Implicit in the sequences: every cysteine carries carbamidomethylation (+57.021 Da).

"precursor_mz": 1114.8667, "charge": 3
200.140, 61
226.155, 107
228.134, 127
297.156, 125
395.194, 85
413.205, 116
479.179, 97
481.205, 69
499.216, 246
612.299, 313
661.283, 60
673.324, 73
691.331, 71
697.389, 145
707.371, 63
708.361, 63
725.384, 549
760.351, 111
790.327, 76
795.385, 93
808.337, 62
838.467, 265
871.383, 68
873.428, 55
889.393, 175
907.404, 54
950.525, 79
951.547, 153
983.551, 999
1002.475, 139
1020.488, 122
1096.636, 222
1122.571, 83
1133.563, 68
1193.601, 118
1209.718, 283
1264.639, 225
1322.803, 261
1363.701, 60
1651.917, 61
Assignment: NLNPDFTM(+15.99)GHSLGEYSSLVAADVLSFEDAVK, weak, 60% or something unlisted, weak, 40%
What each peak is: 200.14 -> a2+, 228.13 -> b2+, 691.33 -> y6-NH3+, 708.36 -> y6+, 795.39 -> y7+, 1122.57 -> y10+, 1193.60 -> y11+, 1264.64 -> y12+, 1363.70 -> y13+

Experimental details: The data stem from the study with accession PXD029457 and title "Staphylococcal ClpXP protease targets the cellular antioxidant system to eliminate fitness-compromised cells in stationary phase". The sample analysed here came from Staphylococcus aureus. The peptides come from proteins digested with trypsin. MS instrument: Orbitrap Fusion Lumos.